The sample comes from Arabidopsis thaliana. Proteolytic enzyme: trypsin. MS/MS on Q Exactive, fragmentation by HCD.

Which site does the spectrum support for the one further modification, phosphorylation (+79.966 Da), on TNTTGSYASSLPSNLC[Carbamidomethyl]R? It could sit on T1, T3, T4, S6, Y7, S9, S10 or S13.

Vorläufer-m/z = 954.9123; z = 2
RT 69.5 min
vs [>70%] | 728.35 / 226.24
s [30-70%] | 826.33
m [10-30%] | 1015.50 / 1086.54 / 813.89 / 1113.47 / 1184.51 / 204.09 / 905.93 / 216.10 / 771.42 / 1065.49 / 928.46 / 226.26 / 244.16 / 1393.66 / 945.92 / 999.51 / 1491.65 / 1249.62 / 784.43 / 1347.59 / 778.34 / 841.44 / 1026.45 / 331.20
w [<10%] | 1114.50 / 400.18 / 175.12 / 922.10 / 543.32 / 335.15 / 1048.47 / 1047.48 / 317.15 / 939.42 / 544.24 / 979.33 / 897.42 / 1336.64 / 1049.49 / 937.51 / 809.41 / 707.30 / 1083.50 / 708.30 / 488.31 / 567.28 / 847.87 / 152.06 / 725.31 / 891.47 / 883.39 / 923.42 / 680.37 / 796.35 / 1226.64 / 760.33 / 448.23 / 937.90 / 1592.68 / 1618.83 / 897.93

The assignment to S13 agrees with y6 at 826.33, y7 at 939.42 and b11 at 1083.50, while the assignment to S10 does not. Looking at y6 at 826.33, y7 at 939.42 and y8 at 1026.45, the match is with S13, not with S9. Supporting ion data: y6 at 826.33, y9 at 1113.47 and y10 at 1184.51. Fit: S13, not Y7. The peptide is TNTTGSYASSLPS[Phospho]NLC[Carbamidomethyl]R; the site is S13.

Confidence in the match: 99%
Identified fragments: 175.12: y1, 335.15: y2, 448.23: y3, 826.33: y6, 939.42: y7, 1026.45: y8, 1113.47: y9, 1184.51: y10, 1347.59: y11, 1491.65: y13, 1592.68: y14, 216.10: b2, 317.15: b3, 725.31: b7, 796.35: b8, 883.39: b9, 1083.50: b11, 728.35: y6-H3PO4, 841.44: y7-H3PO4, 928.46: y8-H3PO4, 1015.50: y9-H3PO4, 1086.54: y10-H3PO4, 1249.62: y11-H3PO4, 1336.64: y12-H3PO4, 1393.66: y13-H3PO4, 400.18: b4-H2O, 544.24: b6-H2O, 707.30: b7-H2O, 708.30: b7-NH3, 778.34: b8-H2O, 1065.49: b11-H2O, 905.93: precursor-H3PO4++, 945.92: precursor-H2O++